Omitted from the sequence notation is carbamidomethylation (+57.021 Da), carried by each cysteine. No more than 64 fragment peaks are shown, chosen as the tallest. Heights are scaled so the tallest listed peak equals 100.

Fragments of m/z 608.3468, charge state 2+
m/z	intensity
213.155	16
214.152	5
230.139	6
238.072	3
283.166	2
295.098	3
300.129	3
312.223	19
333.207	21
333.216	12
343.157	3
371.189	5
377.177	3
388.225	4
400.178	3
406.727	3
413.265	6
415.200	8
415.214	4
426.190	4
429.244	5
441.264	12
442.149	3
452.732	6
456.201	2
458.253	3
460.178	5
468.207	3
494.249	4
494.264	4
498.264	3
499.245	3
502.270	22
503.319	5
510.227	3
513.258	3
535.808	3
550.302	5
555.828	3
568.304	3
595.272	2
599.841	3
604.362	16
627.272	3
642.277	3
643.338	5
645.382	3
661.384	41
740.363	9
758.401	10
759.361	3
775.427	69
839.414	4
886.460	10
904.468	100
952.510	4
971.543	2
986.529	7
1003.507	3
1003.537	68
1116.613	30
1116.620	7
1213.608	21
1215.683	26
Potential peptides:
1. VLVENGTGISVK | very strong
Modifications: none; Theoretical neutral mass: 1214.6871 Da; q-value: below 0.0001; Order not shown by the fragments: G8-I9, S10-K12
Fragment matches:
mz,ion
333.216,y3
503.319,y5
604.362,y6
661.384,y7
775.427,y8
904.468,y9
452.732,y9^2+
1003.537,y10
502.270,y10^2+
1116.620,y11
213.155,b2
312.223,b3
441.264,b4
758.401,y8-NH3
886.460,y9-H2O
550.302,y11-NH3^2+
952.510,b10-H2O
599.841,prec-NH3^2+
1215.683,prec
343.157,VEN internal
400.178,VENG internal

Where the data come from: Enzyme used for proteolysis: trypsin.